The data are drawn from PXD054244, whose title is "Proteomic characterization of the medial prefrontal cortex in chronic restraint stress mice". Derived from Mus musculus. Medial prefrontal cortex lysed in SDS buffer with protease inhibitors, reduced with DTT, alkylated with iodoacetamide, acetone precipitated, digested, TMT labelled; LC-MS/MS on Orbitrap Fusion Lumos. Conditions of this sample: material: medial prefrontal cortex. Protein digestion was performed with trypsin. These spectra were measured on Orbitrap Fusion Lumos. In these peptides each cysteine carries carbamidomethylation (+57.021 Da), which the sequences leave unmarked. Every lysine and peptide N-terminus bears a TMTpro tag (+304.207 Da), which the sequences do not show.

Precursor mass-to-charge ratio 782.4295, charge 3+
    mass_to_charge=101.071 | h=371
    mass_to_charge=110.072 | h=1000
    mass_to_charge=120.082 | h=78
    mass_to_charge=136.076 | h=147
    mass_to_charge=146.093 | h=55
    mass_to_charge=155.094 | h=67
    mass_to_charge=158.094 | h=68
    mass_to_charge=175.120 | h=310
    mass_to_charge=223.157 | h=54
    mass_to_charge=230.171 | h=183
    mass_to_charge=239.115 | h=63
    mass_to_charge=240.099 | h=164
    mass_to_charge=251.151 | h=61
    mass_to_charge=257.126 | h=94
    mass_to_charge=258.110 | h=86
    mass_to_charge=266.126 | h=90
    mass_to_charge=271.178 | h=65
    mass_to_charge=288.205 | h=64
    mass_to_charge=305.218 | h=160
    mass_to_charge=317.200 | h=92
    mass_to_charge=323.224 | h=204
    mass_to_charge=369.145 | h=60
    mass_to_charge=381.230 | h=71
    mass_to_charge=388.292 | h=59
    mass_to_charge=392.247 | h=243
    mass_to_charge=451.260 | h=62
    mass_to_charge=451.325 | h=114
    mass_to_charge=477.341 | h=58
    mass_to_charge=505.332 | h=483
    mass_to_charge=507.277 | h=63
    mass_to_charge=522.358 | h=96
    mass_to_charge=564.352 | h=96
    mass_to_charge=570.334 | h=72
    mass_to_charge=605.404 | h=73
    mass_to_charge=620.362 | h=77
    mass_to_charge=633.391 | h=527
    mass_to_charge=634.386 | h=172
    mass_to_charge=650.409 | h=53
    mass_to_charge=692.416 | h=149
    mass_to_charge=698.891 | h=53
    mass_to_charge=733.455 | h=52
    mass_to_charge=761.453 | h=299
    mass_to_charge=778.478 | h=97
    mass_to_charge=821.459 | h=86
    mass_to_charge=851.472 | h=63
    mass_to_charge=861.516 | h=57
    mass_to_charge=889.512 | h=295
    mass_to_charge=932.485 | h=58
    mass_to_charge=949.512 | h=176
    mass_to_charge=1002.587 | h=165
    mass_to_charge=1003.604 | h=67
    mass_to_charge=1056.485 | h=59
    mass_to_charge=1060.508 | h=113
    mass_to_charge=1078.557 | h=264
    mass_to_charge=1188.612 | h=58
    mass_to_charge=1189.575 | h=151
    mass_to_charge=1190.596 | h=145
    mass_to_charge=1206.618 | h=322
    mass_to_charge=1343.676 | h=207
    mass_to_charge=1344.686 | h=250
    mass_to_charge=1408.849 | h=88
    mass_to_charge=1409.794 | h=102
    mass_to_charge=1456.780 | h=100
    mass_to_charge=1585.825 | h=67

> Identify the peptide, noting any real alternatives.
SLQQQLHQEQEQLYLR
Confidence: firm

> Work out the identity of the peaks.
imm Q 101.071 | imm H 110.072 | imm Y 136.076 | y1-NH3 158.094 | y1 175.120 | int(LH-CO) 223.157 | int(QE-H2O) 240.099 | int(LH) 251.151 | int(QQ) 257.126 | int(QE) 258.110 | int(HQ) 266.126 | y2-NH3 271.178 | y2 288.205 | tag ion 305.218 | b1 392.247 | y3 451.260 | a2 477.341 | b2 505.332 | y4 564.352 | b7 2+ 570.334 | a3 605.404 | b3 633.391 | y5 692.416 | b9 2+ 698.891 | a4 733.455 | b4 761.453 | y6 821.459 | a5 861.516 | b5 889.512 | y7-NH3 932.485 | y7 949.512 | b6 1002.587 | y8 1078.557 | y9-H2O 1188.612 | y9-NH3 1189.575 | y9 1206.618 | y10 1343.676 | y10 M+1 1344.686 | y11 1456.780

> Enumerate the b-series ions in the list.
b1, b2, b3, b4, b5, b6, b7 and b9.